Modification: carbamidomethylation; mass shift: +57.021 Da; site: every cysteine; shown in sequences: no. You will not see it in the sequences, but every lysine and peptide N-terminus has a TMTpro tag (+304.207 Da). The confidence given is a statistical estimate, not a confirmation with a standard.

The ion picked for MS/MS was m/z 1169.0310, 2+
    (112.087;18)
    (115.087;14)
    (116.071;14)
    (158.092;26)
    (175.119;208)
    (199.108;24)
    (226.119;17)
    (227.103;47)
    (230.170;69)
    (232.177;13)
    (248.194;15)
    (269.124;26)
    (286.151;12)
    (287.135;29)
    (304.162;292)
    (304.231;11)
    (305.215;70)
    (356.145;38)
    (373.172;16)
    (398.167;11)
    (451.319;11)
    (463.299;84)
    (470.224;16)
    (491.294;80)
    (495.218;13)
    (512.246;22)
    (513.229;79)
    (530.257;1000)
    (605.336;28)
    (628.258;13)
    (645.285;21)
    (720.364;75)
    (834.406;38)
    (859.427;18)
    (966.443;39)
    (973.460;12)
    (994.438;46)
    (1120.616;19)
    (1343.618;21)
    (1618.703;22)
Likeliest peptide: WNDNCPSWNTIDPEER (secure, 99%)
Mods: only the fixed ones | Elemental formula: C94[13C]7H146N26[15N]2O34S | Mass error: +0.9 ppm | Share of listed intensity explained: 88% | Residues the ladder does not order: P6-W8, N9-I11, P13-E14
Peak labels: 175.119 y1, 304.162 y2, 530.257 y4, 645.285 y5, 973.460 y8, 1343.618 y11, 491.294 b1, 605.336 b2, 720.364 b3, 834.406 b4, 994.438 b5, 158.092 y1-NH3, 286.151 y2-H2O, 287.135 y2-NH3, 512.246 y4-H2O, 513.229 y4-NH3, 628.258 y5-NH3, 463.299 a1, 966.443 a5, 199.108 internal PE-CO, 227.103 internal PE, 356.145 internal PEE, 112.087 Imm-R-NH3, 305.215 whole tag

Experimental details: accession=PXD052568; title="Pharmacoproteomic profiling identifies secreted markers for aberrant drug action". Sample origin: Homo sapiens. Conditions of this sample: strain: HepaRG. Digestion: trypsin.